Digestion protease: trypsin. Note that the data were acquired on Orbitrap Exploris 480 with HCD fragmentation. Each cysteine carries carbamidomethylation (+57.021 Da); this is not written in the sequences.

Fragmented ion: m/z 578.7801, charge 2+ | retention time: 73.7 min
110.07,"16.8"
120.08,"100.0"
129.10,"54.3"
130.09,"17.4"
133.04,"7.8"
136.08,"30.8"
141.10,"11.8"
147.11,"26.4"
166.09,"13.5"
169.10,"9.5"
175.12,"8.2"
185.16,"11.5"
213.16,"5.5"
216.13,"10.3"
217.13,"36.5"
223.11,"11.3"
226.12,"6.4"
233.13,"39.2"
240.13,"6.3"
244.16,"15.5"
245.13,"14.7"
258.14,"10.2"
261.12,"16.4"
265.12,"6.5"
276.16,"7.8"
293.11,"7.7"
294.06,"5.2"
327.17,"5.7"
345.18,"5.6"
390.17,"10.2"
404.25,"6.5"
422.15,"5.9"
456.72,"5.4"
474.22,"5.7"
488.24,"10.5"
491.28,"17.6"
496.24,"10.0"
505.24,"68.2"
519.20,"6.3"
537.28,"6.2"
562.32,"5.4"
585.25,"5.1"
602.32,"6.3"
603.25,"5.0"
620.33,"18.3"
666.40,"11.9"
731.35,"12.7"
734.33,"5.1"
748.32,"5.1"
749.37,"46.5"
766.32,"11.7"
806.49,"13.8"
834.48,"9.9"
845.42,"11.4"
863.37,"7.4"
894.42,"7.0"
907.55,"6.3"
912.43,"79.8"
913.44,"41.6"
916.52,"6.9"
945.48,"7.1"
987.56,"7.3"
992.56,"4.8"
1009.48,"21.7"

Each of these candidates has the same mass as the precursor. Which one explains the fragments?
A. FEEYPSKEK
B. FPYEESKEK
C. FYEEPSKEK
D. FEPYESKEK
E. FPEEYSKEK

B, namely FPYEESKEK. Looking at matched b and y ions, we get 6 for A, 11 for B, 6 for C, 7 for D and 9 for E.

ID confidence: near certain
Annotated peaks:
ion	m/z
immonium F	120.08
y7+	912.43
y8++	505.24
y1-H2O+	129.10
y6+	749.37
internal PY-CO	233.13
a2+	217.13
immonium Y	136.08
y1+	147.11
y8+	1009.48
y5+	620.33
y4+	491.28
y1-NH3+	130.09
internal PY	261.12
b2+	245.13
y6-H2O+	731.35
internal SK	216.13
y2-H2O+	258.14
internal PYE	390.17
y8-H2O++	496.24
y2+	276.16
internal YE	293.11
y7-H2O+	894.42
y3+	404.25
internal YE-CO	265.12
y5-H2O+	602.32
internal YEE	422.15
internal EESK	474.22
internal ESK-H2O	327.17
internal ESK	345.18
y7++	456.72
internal PYEESK	734.33